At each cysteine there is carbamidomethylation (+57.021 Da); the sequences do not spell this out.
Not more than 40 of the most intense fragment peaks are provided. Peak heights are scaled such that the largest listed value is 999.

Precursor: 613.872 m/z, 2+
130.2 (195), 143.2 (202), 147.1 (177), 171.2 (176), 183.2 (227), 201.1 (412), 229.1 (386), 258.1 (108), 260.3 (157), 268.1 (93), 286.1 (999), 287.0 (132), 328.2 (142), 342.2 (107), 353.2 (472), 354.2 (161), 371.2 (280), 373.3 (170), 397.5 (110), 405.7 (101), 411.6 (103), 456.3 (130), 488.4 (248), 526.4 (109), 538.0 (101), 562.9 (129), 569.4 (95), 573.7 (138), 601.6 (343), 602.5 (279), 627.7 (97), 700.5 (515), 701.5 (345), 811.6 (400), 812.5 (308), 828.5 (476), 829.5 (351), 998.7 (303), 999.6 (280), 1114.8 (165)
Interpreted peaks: 147.1 = y1 +K, 260.3 = y2 +I, 373.3 = y3 +L, 488.4 = y4 +D, 601.6 = y5 +L, 700.5 = y6 +V, 828.5 = y7 +Q, 998.7 = y9 +GL, 229.1 = b2 +LD, 286.1 = b3 +G, 130.2 = y1-NH3, 268.1 = b3-H2O, 201.1 = a2, 258.1 = a3, 371.2 = a4
First choice: LDGLQVLDLIK
Probability: 99%
Also possible: none in contention
PTMs: none
Molecular formula: C56H99N13O17
Source protein: Two component, sigma54 specific, transcriptional regulator, Fis family (Mchl_3050, B7KRF2)
Position in protein: 61-71
Protein's organism: Methylorubrum extorquens
Neutral mass: 1225.729 Da
Stretches of unproven order: L1-D2

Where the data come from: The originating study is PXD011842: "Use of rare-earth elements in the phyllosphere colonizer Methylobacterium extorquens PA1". Sampled organism(s): Methylorubrum extorquens PA1. The sample: strain: PA1; material: bacterial cells; setting: in planta (Arabidopsis thaliana phyllosphere). Peptides were generated by digestion with trypsin. Spectra were recorded on Orbitrap Fusion using HCD fragmentation. The fragment scans are low resolution (about ±0.5 m/z).